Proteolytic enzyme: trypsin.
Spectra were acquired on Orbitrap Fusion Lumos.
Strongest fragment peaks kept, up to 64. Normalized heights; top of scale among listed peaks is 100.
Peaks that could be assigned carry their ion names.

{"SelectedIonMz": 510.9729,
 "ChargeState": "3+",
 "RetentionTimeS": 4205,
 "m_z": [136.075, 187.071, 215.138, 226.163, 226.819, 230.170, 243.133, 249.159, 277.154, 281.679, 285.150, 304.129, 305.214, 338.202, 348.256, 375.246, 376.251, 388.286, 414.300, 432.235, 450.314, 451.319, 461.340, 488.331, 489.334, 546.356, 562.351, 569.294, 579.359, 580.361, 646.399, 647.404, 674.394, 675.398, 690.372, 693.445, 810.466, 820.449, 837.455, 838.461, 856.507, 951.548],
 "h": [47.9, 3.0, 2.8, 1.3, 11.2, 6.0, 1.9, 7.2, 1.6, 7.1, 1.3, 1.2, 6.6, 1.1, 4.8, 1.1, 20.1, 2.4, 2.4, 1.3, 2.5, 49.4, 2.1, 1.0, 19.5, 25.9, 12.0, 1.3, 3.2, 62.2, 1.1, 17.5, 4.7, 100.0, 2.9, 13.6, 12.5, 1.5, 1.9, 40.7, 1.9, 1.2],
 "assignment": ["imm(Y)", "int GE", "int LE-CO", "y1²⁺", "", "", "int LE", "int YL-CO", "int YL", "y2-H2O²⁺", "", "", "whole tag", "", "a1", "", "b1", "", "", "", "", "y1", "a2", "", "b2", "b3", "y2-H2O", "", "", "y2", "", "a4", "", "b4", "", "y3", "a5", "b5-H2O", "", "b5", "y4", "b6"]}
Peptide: (+304.21)-ALGEYLEK(+304.21)
How sure: 99%
Other candidates: none close
Modifications: a TMTpro tag on the N-terminus and a TMTpro tag on K8
Molecular formula: C58[13C]14H117N11[15N]4O20
Calculated monoisotopic mass: 1529.8950 Da
Precursor error: +1.2 ppm
Bond coverage: 7 of 7
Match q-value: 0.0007
Source protein: Uncharacterized protein (AZI86_10540, A0A150WLD9)
Protein positions: 550-557
Protein's organism: Bdellovibrio bacteriovorus
Neutral mass: 1529.897 Da
Order not shown by the fragments: none